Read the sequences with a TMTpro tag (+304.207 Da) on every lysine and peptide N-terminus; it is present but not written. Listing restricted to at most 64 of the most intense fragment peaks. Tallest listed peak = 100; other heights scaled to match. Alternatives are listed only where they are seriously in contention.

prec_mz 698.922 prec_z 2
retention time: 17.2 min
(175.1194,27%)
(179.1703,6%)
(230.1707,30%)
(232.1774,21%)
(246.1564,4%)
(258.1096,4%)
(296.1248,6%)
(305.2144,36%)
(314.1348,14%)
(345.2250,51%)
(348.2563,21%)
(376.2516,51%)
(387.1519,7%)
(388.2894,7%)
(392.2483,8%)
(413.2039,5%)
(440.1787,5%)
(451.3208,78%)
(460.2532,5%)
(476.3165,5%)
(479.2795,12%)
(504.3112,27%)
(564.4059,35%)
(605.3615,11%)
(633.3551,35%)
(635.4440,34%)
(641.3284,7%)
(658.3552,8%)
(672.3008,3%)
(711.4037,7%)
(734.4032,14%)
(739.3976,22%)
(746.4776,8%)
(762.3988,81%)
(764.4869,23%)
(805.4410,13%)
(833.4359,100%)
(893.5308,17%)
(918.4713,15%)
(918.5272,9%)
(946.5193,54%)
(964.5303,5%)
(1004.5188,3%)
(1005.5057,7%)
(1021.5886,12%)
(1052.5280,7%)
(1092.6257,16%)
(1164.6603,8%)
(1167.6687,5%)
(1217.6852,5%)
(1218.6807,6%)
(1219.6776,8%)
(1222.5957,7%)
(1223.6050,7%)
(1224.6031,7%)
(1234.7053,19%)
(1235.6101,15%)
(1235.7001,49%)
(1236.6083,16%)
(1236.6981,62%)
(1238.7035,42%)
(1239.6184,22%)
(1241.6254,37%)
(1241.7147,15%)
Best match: AQEEALK
Reliability: 0.90
Close rivals: AQEEAIK 0.10
Mass alone cannot separate the I and L versions.
Modified residues: only the fixed ones
Share of listed intensity explained: 52%
Backbone bonds with an ion: 6 of 6
Measured neutral mass: 1395.829 Da
Fragment ions for the leading candidate:
451.3208  y1
564.4059  y2
635.4440  y3
764.4869  y4
893.5308  y5
1021.5886  y6
376.2516  b1
504.3112  b2
633.3551  b3
762.3988  b4
833.4359  b5
946.5193  b6
746.4776  y4-H2O
348.2563  a1
476.3165  a2
605.3615  a3
734.4032  a4
805.4410  a5
918.5272  a6
258.1096  internal QE
387.1519  internal QEE
305.2144  whole tag
Probable second peptide in the scan: SSPYPTDVAR [z=2] - y1 175.1194, y2 246.1564, y3 345.2250, y4 460.2532, b2 479.2795, y6 658.3552, b4 739.3976, y8 918.4713, y9 1005.5057, b7 1052.5280

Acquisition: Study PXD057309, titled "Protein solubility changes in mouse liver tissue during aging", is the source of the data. This sample is of Mus musculus origin. Conditions of this sample: run type: fraction series; material: liver; fraction: 22. The digest was prepared with trypsin. Precursors were fragmented using HCD; instrument: Orbitrap Exploris 480.